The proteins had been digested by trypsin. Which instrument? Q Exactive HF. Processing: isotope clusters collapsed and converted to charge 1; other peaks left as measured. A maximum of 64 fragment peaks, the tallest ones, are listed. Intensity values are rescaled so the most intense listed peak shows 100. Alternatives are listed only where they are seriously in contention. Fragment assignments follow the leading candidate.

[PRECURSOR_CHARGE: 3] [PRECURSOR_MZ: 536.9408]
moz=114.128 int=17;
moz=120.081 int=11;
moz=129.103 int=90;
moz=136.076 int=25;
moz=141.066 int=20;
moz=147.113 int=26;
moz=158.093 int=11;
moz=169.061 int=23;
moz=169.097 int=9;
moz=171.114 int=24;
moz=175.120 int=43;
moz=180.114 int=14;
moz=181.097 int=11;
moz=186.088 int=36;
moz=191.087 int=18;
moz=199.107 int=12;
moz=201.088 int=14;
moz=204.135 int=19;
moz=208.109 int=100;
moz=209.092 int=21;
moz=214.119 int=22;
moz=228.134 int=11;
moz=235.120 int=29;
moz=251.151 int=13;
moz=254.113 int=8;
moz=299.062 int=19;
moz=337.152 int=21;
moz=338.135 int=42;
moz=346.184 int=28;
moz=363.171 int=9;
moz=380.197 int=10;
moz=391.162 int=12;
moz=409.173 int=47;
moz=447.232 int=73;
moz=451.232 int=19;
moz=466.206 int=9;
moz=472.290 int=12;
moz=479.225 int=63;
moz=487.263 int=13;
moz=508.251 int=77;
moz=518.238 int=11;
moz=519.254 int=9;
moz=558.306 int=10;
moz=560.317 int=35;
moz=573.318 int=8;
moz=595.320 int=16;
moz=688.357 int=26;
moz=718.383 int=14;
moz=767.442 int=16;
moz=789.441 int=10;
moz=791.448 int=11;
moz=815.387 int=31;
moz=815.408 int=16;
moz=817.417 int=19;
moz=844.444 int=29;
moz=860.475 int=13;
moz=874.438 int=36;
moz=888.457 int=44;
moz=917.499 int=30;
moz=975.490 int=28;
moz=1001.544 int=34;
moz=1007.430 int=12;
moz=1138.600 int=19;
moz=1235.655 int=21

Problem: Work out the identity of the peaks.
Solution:
y1+	175.120
y3+	346.184
y4+	447.232
y5+	560.317
y7+	817.417
y8+	888.457
y9+	1001.544
y10+	1138.600
y11+	1235.655
b2+	186.088
b2-NH3+	169.061
a2+	158.093
int. HLAE	451.232

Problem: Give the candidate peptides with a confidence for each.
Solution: ANTSPHLAEQLTGNR
Confidence in the match: 0.99

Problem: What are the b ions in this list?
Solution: b2.

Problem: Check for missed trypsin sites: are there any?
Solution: Missed cleavages: none.

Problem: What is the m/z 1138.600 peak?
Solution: mz=1138.600; ion=y10+; description=the last 10 residues (HLAEQLTGNR), charge 1+

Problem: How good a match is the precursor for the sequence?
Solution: Using the theoretical m/z of 536.9411, one obtains an error of -0.6 ppm.